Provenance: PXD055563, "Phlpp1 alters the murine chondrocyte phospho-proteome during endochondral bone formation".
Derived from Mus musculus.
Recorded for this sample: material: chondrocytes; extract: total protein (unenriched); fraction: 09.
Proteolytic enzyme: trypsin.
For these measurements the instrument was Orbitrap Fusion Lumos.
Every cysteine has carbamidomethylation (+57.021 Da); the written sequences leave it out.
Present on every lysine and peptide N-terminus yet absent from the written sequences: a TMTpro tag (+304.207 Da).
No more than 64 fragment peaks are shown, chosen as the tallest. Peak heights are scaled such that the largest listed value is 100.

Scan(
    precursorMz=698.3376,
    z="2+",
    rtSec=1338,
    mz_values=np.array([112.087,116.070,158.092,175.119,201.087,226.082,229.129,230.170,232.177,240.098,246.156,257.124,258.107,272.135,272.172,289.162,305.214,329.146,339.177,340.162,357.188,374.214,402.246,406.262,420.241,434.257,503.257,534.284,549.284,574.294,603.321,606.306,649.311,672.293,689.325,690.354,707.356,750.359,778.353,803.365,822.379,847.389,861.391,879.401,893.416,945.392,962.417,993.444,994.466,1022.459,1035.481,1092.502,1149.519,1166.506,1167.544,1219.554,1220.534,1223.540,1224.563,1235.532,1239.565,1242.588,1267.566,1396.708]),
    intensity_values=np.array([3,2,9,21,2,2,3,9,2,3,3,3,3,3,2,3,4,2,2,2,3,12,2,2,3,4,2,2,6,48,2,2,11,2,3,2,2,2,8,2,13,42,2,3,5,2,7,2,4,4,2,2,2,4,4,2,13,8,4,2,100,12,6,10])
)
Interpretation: EDGTDAEQAR (near certain)
PTMs: only the fixed ones | Mass error: +0.6 ppm | Residues whose order the peaks leave open: none
Peaks accounted for: imm. R-NH3 (112.087), y1-NH3 (158.092), y1 (175.119), int(AE) (201.087), y2-NH3 (229.129), int(EQ-H2O) (240.098), y2 (246.156), int(EQ) (258.107), intact tag (305.214), int(AEQ) (329.146), y3-NH3 (357.188), y3 (374.214), a1 (406.262), b1 (434.257), y4 (503.257), b2 (549.284), y5 (574.294), b3 (606.306), y6-NH3 (672.293), y6 (689.325), b4 (707.356), b5 (822.379), y8 (847.389), b6 (893.416), y9-NH3 (945.392), y9 (962.417), a7 (994.466), b7 (1022.459)
Likely interfering peptide: DNDETNQQGA (2+), giving b2 (534.284), b3 (649.311), b4 (778.353), b5 (879.401), b6 (993.444)